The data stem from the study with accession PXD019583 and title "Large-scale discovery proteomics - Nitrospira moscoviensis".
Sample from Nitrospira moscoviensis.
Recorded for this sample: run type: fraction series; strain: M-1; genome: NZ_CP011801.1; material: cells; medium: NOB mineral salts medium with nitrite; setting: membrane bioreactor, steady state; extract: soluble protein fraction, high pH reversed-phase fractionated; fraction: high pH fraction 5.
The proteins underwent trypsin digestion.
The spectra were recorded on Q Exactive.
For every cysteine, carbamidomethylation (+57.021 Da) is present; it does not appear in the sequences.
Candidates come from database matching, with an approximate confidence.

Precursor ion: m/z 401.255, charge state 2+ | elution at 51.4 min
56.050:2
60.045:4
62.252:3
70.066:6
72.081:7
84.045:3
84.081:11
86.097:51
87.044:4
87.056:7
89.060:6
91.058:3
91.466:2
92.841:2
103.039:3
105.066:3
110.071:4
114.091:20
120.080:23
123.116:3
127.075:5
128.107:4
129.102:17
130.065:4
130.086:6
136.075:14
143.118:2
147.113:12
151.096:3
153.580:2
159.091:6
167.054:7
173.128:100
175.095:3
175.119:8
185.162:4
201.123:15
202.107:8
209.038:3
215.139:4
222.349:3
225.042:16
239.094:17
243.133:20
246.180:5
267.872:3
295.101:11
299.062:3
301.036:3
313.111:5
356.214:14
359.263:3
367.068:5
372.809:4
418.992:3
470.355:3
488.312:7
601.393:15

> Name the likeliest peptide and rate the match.
SILELVK
ID confidence: confident

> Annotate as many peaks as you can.
147.11	y_1
246.18	y_2
359.26	y_3
488.31	y_4
601.39	y_5
201.12	b_2
129.10	y_1-H2O
130.09	y_1-NH3
60.05	a_1
173.13	a_2
215.14	int(LE-CO)
243.13	int(LE)
356.21	int(ILE)
72.08	immonium V
84.05	immonium E-H2O
84.08	immonium K-NH3
86.10	immonium L/I